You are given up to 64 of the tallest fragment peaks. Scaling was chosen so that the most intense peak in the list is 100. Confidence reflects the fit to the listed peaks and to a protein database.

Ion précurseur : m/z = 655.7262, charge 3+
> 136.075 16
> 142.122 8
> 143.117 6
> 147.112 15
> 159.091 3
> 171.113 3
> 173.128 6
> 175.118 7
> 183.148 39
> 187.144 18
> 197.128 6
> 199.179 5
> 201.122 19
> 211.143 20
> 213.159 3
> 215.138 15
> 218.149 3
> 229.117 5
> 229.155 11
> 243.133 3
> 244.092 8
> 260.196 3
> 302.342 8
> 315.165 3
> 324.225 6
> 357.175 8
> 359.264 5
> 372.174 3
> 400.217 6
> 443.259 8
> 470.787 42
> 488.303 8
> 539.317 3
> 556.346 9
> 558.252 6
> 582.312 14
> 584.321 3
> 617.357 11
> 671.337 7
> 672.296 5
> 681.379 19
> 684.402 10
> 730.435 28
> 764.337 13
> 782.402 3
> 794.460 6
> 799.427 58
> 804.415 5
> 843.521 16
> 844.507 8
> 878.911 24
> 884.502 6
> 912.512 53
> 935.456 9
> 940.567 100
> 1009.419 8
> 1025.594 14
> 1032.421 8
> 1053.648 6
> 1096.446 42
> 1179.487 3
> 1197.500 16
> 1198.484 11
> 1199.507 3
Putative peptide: KISNIQDILPLLEEVLK
Estimated probability: 99%
Modifications: none
Calculated monoisotopic mass: 1964.1558 Da
Explained intensity: 66%
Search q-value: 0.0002
Measured neutral mass: 1964.157 Da
Order not shown by the fragments: K1-N4, L12-E13
Annotated peaks: 147.112 y1, 173.128 int(IS-CO), 183.148 int(LP-CO), 201.122 int(IS), 211.143 int(LP), 213.159 int(VL), 215.138 int(LE-CO), 229.117 int(DI), 243.133 int(LE), 244.092 int(QD), 260.196 y2, 315.165 int(ISN), 324.225 int(ILP), 357.175 int(IQD), 359.264 y3, 372.174 int(LEE), 400.217 b7++, 443.259 b4, 470.787 y8++, 488.303 y4, 539.317 b5-NH3, 556.346 b5, 582.312 int(PLLEE), 681.379 int(PLLEEV), 684.402 b6, 730.435 y6, 782.402 b7-NH3, 799.427 b7, 843.521 y7, 912.512 b8, 940.567 y8, 1025.594 b9, 1053.648 y9

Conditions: The proteins had been digested by trypsin.